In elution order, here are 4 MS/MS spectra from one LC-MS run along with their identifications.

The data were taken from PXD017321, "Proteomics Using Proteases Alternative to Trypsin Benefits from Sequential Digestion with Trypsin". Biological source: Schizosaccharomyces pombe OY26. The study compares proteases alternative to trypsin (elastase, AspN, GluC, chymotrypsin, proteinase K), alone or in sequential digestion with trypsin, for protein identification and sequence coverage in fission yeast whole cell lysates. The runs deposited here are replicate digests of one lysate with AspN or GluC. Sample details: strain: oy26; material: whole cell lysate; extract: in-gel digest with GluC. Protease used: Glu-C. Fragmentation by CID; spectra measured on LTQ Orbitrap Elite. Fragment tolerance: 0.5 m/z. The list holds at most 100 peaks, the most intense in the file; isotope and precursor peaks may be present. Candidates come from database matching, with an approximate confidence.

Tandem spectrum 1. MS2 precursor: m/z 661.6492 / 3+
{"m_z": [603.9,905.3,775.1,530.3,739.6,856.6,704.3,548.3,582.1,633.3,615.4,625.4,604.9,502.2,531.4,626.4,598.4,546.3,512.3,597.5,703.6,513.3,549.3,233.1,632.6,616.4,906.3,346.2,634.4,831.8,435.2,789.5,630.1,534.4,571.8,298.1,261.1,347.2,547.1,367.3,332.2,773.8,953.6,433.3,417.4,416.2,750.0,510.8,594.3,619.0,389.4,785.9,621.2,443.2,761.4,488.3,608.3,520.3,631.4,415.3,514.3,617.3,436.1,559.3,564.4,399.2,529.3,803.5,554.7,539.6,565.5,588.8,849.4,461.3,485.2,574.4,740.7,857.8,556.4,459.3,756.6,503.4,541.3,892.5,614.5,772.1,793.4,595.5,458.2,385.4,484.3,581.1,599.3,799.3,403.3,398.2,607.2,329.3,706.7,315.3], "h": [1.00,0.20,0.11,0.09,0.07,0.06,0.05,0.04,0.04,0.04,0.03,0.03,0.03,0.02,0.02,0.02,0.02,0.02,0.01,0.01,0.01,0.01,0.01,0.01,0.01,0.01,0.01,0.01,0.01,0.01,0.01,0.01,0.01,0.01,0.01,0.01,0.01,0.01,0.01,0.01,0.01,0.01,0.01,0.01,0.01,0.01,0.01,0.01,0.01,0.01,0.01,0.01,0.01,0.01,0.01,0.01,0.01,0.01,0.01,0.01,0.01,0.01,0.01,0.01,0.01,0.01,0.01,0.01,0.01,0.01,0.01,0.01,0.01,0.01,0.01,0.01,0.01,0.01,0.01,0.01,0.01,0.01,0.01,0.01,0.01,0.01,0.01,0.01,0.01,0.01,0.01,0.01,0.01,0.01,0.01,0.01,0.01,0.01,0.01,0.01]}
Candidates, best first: {"SSPYAAMLAAQDAAAKC(cam)KE": "90%"}
Molecular formula: C83H135N23O29S2 | Bonds covered: 5 of 18 | Order taken from the database: A6-L8, A9-E19
Fragment ions: b12^2 or y17^3 603.9, y17^2 905.3, y15^2 775.1, y14^2 739.6, y16^2 856.6, y11^2 582.1

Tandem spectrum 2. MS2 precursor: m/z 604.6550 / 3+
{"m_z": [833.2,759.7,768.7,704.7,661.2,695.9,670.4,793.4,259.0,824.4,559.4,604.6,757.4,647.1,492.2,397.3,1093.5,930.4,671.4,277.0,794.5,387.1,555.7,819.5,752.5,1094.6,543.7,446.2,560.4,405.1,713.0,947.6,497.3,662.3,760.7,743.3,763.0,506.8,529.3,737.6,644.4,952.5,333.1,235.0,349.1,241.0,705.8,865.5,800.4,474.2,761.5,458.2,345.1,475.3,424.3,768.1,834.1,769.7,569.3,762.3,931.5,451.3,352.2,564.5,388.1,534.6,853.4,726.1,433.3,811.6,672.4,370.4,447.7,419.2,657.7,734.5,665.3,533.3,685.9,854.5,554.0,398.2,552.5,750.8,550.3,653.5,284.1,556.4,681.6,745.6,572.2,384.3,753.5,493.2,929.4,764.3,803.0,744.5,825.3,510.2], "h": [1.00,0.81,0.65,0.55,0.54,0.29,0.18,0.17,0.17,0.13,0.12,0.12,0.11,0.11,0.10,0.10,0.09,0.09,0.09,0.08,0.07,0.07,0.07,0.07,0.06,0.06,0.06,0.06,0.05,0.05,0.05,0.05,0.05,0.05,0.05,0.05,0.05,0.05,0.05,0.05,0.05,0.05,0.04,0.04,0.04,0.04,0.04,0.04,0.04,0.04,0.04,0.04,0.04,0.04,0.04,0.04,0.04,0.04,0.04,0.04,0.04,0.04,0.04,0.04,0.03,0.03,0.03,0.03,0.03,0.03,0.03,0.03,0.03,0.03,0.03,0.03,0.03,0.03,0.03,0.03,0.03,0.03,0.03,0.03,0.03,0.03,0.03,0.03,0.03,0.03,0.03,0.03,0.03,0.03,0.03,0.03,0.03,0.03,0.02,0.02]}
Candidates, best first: {"LTHVLTSLGERLSQEE": "99%"}
Molecular formula: C77H130N22O28 | Bonds covered: 10 of 15 | Order taken from the database: L1-H3, G9-L12
Fragment ions: b15^2 833.2, b14-18^2 759.7, b14^2 768.7, b13^2 704.7, b12^2 661.2, b13-17^2 or b13-18^2 695.9, y2-18 259.0, b15-17^2 or b15-18^2 824.4, y4 492.2, y8-17 930.4, y2 277.0, b7 752.5, y3 405.1, b8 865.5, y8-17 13C 931.5, b4 451.3, b3 352.2, b5 564.5, b6 665.3, b7 13C 753.5, y4 13C 493.2

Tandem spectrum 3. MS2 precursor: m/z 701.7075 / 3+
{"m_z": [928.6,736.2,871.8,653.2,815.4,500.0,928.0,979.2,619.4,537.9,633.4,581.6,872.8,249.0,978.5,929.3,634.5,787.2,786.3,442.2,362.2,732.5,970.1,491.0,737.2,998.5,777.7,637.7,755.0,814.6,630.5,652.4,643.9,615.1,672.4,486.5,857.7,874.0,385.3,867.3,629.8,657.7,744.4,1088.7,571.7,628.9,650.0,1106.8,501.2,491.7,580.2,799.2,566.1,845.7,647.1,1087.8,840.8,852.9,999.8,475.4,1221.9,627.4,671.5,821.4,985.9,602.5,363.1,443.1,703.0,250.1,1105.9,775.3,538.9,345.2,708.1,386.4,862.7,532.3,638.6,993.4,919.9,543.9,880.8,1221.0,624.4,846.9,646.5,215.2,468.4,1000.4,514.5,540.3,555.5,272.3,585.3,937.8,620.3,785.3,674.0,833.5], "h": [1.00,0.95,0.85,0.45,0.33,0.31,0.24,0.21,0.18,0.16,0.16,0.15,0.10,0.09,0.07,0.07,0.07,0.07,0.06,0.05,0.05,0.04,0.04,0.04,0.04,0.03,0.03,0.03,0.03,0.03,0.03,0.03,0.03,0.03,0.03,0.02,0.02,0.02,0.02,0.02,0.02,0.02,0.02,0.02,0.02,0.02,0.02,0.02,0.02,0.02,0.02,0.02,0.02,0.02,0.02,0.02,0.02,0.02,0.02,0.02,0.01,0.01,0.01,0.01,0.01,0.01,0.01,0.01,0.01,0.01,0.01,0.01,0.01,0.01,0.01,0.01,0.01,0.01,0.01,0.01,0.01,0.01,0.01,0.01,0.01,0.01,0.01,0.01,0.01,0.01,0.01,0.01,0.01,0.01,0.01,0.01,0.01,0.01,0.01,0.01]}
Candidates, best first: {"DRRPASSIDPYLVTGIITE": "99%"}
Molecular formula: C92H151N25O31 | Bonds covered: 9 of 18 | Order taken from the database: D1-I8, P10-Y11, G15-I16
Fragment ions: b13^2 736.2, b16^2 871.8, b18^3 653.2, b9^2 500.0, b17^2 928.0, b17^3 619.4, b15-18^3 537.9, y6 633.4, b16^3 581.6, y2 249.0, b18^2 978.5, y6 13C 634.5, b14^2 786.3, b8^2 442.2, y3 362.2, y7 732.5, b9 998.5, b11^2 629.8, y3 13C 363.1

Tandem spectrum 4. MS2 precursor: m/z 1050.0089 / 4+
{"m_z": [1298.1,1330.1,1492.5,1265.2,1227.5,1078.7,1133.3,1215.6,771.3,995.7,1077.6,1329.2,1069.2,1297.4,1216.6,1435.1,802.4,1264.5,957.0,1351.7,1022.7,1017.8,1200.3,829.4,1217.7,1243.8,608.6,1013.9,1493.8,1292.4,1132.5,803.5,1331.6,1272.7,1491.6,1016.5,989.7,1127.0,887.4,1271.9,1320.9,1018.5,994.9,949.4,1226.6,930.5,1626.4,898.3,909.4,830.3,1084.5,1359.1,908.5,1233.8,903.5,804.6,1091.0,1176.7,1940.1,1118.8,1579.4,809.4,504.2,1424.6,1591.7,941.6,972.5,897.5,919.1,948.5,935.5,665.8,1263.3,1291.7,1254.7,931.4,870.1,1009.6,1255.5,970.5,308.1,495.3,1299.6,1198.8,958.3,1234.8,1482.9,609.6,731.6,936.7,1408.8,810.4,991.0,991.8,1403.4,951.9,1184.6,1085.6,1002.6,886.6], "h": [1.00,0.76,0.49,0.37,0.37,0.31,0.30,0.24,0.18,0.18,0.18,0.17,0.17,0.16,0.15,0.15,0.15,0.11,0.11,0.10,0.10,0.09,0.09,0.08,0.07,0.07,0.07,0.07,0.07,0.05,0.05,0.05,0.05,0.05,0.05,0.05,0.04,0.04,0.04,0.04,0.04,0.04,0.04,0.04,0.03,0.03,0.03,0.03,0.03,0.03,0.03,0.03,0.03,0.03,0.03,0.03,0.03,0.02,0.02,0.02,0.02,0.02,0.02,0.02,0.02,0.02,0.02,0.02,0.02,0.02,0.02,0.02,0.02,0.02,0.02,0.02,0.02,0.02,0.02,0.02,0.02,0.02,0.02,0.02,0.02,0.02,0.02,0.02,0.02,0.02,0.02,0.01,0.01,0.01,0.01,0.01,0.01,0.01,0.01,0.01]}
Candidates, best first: {"LRQATAGQAFPQLVFDHWSPM(ox)SGDPLDPTSKPGQIVC(cam)E": "90%"}
Molecular formula: C185H282N50O58S2 | Bonds covered: 12 of 37 | Order taken from the database: L1-D16, H17-S19, P20-S22, P25-L26, P28-T29, P32-I35, C37-E38
Fragment ions: y22^2 1227.5, y11 1215.6, y14^2 771.3, b19^2 1077.6, b24^2 1329.2, b36^3 1297.4, y11 13C 1216.6, y7 802.4, b35^3 1264.5, b26^3 957.0, y19^2 1022.7, y9 1017.8, b22^3 829.4, y11^2 608.6, y7 13C 803.5, b27^2 1491.6, a10 1016.5, b23^2 1271.9, y8 930.5, b8-17 809.4, y8 13C 931.4